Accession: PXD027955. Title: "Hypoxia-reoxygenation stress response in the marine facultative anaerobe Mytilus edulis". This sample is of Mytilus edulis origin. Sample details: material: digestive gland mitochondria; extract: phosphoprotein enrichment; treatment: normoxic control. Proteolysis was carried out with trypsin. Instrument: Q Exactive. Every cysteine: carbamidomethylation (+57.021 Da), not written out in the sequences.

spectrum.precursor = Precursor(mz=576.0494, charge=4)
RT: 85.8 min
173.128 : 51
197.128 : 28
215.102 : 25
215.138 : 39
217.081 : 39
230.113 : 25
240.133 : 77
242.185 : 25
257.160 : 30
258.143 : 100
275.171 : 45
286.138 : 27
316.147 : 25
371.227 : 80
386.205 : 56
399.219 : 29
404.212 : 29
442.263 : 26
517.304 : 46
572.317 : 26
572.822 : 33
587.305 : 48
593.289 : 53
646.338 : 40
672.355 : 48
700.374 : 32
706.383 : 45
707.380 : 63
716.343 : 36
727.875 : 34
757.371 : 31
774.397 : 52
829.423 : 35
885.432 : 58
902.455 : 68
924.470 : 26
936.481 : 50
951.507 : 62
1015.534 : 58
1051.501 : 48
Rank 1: IKEITDEEAEKIQQEIEQK
Probability correct: 99%
Other contenders: none
Mods: none
Calculated mass: 2300.1747 Da
Explained intensity: 60%
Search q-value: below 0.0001
Observed mass: 2300.168 Da
Residues the ladder does not order: I1-K2, I4-D6, A9-E10, Q18-K19
Assignments: y2-17 (258.143) | b3 (371.227) | y7 (902.455) | y8 (1015.534) | y7-17 (885.432) | y3-18 (386.205) | y6 (774.397) | y11^2+ (672.355) | y4 (517.304) | y2 (275.171) | y5 (646.338) | int IT (215.138) | int TD (217.081) | b7 (829.423) | y12-18^2+ (727.875) | y9^2+ isotope (572.822) | b6 (700.374) | y6-17 (757.371) | y2-18 (257.160) | y3 (404.212) | int IT-18 (197.128) | y9^2+ (572.317) | int AEKI (442.263) | b2 (242.185)